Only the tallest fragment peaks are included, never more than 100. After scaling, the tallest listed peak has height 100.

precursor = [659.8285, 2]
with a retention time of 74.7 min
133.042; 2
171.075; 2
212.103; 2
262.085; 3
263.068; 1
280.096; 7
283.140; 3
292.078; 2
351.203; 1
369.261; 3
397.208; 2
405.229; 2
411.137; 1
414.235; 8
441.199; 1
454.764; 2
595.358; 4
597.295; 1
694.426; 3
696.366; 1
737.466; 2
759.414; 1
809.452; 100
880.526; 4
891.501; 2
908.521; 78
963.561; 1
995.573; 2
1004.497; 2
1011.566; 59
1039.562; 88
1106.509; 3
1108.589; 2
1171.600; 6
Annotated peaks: imm(C(cam)) (133.042), y(2)-H2O (262.085), y(2) (280.096), int. MC[Carbamidomethyl] (292.078), b(3) (369.261), b(7)++ (405.229), y(3) (411.137), int. PEVD (441.199), b(8)++ (454.764), b(5) (595.358), b(6) (694.426), b(7) (809.452), a(8) (880.526), b(8)-NH3 (891.501), b(8) (908.521), a(9) (1011.566), b(9) (1039.562)
Match: LVRPEVDVMC[Carbamidomethyl]T
Conf.: 0.99
Close rivals: none
Molecular formula: C55H95N15O18S2 | Error: +0.3 ppm | Matched intensity: 90% | From protein: Albumin (ALB, P02768) | Location: 139-149 | Taxon: Homo sapiens | Neutral mass: 1317.642 Da | Specificity: one end was not made by the enzyme | Order not shown by the fragments: L1-R3, P4-E5, C10-T11

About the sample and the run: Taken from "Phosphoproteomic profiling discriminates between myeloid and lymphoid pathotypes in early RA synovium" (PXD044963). The sample was prepared from Homo sapiens. Conditions of this sample: material: synovial tissue biopsy; clinical group: rheumatoid arthritis, myeloid pathotype; treatment: none (treatment-naive); extract: total proteome. The protein sample was treated with trypsin for digestion. Mass spectrometer: Q Exactive.